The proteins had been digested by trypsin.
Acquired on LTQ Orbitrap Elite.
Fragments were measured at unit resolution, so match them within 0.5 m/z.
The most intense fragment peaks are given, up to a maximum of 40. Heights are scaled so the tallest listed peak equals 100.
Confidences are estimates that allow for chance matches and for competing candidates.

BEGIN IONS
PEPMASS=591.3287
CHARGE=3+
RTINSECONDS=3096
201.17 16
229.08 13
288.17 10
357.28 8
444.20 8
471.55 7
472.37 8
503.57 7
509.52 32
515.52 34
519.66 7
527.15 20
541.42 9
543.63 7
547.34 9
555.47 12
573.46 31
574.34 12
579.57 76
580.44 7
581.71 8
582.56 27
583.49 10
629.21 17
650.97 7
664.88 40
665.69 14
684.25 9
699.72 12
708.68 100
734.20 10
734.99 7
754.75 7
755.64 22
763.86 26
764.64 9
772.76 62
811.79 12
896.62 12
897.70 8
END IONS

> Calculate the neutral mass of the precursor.
1770.964 Da, the result of (m/z minus 1.00728) times 3.

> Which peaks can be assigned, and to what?
288.17 = y2 +IR; 472.37 = y4 +SP; 573.46 = y5 +T; 896.62 = y8 +PLL; 527.15 = y9++ +R; 664.88 = y11++ +FE; 708.68 = y12++ +S; 772.76 = y13++ +Q; 515.52 = y13+++; 229.08 = b2 +DL; 357.28 = b3 +Q; 444.20 = b4 +S; 543.63 = b9++; 650.97 = b11++ +LT; 582.56 = y10-H2O++; 201.17 = a2; 574.34 = y5 isotope; 897.70 = y8 isotope

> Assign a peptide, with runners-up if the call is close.
  DLQSFERPLLTSPIR (0.99)

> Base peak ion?
The signal at m/z 708.68 corresponds to y12++, namely the last 12 residues (SFERPLLTSPIR), charge 2+.

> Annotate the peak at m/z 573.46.
m/z 573.46 corresponds to y5, i.e. the last 5 residues (TSPIR), charge 1+.

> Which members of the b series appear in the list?
b2, b3, b4, b9 and b11.

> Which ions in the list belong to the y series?
y2, y4, y5, y8, y9, y11, y12 and y13.